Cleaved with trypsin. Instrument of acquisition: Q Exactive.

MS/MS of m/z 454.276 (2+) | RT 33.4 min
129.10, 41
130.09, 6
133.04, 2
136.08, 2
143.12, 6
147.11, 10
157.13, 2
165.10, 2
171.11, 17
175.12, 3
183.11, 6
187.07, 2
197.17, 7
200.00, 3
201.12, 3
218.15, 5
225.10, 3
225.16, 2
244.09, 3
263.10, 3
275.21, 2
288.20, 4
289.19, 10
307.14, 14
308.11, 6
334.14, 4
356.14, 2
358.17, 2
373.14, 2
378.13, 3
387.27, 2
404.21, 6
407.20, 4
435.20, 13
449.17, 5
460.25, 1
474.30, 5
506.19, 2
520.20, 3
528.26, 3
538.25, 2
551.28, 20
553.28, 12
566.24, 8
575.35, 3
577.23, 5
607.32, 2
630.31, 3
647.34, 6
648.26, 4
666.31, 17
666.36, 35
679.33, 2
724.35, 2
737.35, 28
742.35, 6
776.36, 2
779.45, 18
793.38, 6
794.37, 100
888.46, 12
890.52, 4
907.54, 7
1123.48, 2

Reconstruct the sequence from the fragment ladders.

The neutral mass of the precursor (m/z 454.276, 2+) is 906.537 Da.

y ions in order from the C-terminus, measured from water plus a proton (19.018):
y1 147.11: +128.09 = K
y2 307.14: +160.03 = C(+57.02)
y4 553.28: +246.14 = tentatively F + V, order unknown
y5 666.36: +113.08 = L/I
y6 779.45: +113.09 = L/I
Difference between MH+ and the last y ion: 128.09 = K

That gives KLL[246.14 Da]C(+57.02)K; these steps do not settle the rest. Mass does not tell L from I, so L stands for either.

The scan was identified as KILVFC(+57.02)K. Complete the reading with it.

The gap of 246.14 is VF, calculated 246.137.
Peptide mass: 906.536 Da (calculated).

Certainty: 99%
Assignments: 129.10 is y1-H2O, 130.09 is y1-NH3, 133.04 is imm. C(cam), 147.11 is y1, 225.16 is b2-NH3, 307.14 is y2, 553.28 is y4, 666.36 is y5, 779.45 is y6, 907.54 is precursor
Another precursor seems to contribute: LGADFDAAK, 2+, precursor 454.23. Ions: 171.11 is b2, 218.15 is y2, 289.19 is y3, 404.21 is y4, 551.28 is y5, 666.31 is y6, 737.35 is y7, 794.37 is y8